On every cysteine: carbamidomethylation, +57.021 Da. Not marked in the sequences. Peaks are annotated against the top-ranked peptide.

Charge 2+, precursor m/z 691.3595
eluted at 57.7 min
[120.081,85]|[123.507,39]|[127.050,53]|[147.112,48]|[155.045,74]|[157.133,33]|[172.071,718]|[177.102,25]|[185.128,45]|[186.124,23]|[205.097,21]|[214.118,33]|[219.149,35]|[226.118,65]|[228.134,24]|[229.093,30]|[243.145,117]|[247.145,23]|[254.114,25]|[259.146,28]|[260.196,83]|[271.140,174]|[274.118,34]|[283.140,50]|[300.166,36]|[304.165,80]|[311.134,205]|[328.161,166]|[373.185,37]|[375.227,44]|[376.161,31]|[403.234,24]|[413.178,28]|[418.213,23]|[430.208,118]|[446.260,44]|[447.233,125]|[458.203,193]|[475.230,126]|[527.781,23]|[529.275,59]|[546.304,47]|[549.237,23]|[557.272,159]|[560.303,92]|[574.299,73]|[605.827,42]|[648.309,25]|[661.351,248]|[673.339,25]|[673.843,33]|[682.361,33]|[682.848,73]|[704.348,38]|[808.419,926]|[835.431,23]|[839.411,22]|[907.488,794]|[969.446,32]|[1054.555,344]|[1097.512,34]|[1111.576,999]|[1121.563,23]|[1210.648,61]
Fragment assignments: y1 +K = 147.112, y2 +L = 260.196, y3 +D = 375.227, y4 +A = 446.260, y5 +N = 560.303, y6 +T = 661.351, y7 +F = 808.419, y8 +V = 907.488, y9 +F = 1054.555, y9 2+ = 527.781, y10 +G = 1111.576, y11 +V = 1210.648, y11 2+ = 605.827, b2 +GN = 172.071, b3 +V = 271.140, b4 +G = 328.161, b5 +F = 475.230, b6 +V = 574.299, b2-NH3 = 155.045, b3-NH3 = 254.114, b4-NH3 = 311.134, b5-NH3 = 458.203, b6-NH3 = 557.272, a3 = 243.145, a4 = 300.166, a5 = 447.233, a6 = 546.304, precursor-NH3 2+ = 682.848, internal GF-CO = 177.102, internal NV-CO = 186.124, internal GF = 205.097, internal NV = 214.118, internal FV-CO = 219.149, internal FV = 247.145, internal VGF = 304.165, internal VGFV = 403.234, imm(F) = 120.081
Peptide candidates: {"GNVGFVFTNADLK": "firm"}
Mods: none
Elemental formula: C63H96N16O19
Intensity explained: 86%
Cleavages seen: 11 of 12
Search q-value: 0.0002
Protein match: Large ribosomal subunit protein uL10 (rpp0, O74864)
Stretches of unproven order: G1-N2

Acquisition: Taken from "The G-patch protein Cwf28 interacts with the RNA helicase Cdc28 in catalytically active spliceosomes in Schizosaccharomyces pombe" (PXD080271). Sample origin: Schizosaccharomyces pombe. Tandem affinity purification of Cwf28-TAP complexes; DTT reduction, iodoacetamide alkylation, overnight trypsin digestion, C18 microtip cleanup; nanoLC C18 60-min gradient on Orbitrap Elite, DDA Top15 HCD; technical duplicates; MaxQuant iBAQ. Sample details: strain: h- cwf28-TAP::KanMX4; genotype: Cwf28 C-terminally TAP-tagged; material: tandem affinity purification eluate from cells; treatment: bait: Cwf28-TAP; medium: YE + 5S, 32 °C; extract: tandem affinity purification, tryptic digest. The proteins underwent trypsin digestion. Instrument: LTQ Orbitrap Elite; fragmentation: HCD.